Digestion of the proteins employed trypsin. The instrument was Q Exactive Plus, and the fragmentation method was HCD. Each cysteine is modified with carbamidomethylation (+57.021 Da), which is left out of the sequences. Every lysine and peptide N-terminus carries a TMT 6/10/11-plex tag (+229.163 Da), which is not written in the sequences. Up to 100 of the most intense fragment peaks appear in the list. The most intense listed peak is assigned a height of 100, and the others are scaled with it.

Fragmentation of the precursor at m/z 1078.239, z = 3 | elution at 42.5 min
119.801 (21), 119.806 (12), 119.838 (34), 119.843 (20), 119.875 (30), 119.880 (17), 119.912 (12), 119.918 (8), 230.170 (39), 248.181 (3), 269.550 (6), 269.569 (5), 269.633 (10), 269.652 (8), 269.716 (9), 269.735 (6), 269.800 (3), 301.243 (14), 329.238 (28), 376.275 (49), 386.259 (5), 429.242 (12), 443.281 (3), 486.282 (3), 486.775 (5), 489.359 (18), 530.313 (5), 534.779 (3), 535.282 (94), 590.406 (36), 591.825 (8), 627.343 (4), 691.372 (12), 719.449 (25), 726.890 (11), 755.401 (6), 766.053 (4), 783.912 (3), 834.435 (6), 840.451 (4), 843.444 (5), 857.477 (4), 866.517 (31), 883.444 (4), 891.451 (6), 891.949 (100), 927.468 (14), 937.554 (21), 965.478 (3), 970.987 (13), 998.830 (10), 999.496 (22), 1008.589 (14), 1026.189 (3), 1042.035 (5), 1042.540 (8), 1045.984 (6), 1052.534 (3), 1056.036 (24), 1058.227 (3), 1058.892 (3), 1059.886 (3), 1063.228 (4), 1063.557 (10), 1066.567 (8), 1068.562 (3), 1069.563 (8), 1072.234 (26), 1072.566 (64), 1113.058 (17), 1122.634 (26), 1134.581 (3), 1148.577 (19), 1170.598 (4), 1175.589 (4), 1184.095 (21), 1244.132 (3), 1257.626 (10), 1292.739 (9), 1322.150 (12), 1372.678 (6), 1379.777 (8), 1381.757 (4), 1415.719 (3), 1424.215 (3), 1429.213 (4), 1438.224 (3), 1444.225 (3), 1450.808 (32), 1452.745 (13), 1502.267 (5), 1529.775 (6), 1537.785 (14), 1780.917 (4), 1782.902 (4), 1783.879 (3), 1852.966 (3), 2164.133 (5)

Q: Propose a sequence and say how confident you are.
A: VGGSGGGRPDLAQAGGTDASGINAAFETLK (almost certain)

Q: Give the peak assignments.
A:
- y1, 376.275
- y2, 489.359
- y3, 590.406
- y4, 719.449
- y5, 866.517
- y6, 937.554
- y7, 1008.589
- y8, 1122.634
- y10, 1292.739
- y11, 1379.777
- y12, 1450.808
- y16, 1780.917
- y20, 2164.133
- y28++, 1424.215
- y29++, 1452.745
- b1, 329.238
- b2, 386.259
- b3, 443.281
- b4, 530.313
- b8, 857.477
- b8++, 429.242
- b10, 1069.563
- b10++, 535.282
- b11++, 591.825
- b12++, 627.343
- b13++, 691.372
- b14++, 726.890
- b15++, 755.401
- b16++, 783.912
- b17++, 834.435
- b18, 1782.902
- b18++, 891.949
- b19++, 927.468
- b20++, 970.987
- b21++, 999.496
- b22++, 1056.036
- b23++, 1113.058
- b24++, 1148.577
- b25++, 1184.095
- b26++, 1257.626
- b27++, 1322.150
- b28++, 1372.678
- b29++, 1429.213
- y28-NH3++, 1415.719
- y29-NH3++, 1444.225
- b8-NH3, 840.451
- b10-NH3, 1052.534
- b18-NH3++, 883.444
- b25-NH3++, 1175.589
- a1, 301.243
- prec-H2O+++, 1072.234
- prec-NH3+++, 1072.566
- cleaved tag, 230.170

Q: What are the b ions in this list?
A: b1, b2, b3, b4, b8, b10, b11, b12, b13, b14, b15, b16, b17, b18, b19, b20, b21, b22, b23, b24, b25, b26, b27, b28 and b29.

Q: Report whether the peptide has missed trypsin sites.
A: It has none.

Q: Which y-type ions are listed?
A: y1, y2, y3, y4, y5, y6, y7, y8, y10, y11, y12, y16, y20, y28 and y29.